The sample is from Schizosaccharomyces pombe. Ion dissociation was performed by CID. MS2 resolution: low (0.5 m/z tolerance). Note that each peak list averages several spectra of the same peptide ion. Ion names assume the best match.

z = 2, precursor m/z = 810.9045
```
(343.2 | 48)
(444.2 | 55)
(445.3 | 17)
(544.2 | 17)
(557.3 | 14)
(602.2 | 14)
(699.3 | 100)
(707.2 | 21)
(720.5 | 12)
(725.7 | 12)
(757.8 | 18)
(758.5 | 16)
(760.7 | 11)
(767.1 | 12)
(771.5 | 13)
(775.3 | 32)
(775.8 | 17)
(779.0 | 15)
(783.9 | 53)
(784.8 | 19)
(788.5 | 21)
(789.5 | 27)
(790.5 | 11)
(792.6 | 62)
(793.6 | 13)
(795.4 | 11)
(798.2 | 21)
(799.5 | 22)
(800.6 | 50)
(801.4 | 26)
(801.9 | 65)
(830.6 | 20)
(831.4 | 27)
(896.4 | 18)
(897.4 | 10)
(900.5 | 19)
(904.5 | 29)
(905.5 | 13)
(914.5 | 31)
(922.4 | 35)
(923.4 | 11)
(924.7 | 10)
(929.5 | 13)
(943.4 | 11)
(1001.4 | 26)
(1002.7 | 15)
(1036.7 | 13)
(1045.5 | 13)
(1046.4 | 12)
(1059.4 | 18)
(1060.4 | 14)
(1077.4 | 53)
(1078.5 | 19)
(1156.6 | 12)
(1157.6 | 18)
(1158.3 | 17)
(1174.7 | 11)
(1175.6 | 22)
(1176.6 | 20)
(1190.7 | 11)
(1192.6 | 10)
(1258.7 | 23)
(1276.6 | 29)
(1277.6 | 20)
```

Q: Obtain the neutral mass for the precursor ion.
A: It comes to 1619.794 Da, via (m/z − 1.00728) × 2.

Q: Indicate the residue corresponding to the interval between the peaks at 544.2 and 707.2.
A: For a gap of 163.0, the match is tyrosine (Y), with residue mass 163.1.

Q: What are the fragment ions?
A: y4 602.2 | y5 699.3 | y6 800.6 | y7 914.5 | y8 1077.4 | y9 1190.7 | b5 544.2 | b6 707.2 | b8 922.4 | y7-H2O 896.4 | b9-H2O 1001.4 | precursor-H2O(2+) 801.9 | y6 13C 801.4 | y7-H2O 13C 897.4 | b8 13C 923.4 | y8 13C 1078.5

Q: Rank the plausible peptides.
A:
  DLSDIYNTPWQLR, probability 0.99

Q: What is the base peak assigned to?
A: That peak, m/z 699.3, is y5: the last 5 residues (PWQLR), charge 1+.

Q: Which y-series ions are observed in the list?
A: y4, y5, y6, y7, y8 and y9.

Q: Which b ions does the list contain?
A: b5, b6 and b8.

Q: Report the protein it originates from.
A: Peroxide stress-activated histidine kinase mak1 (mak1, Q9P7Q7), residues 222 to 234.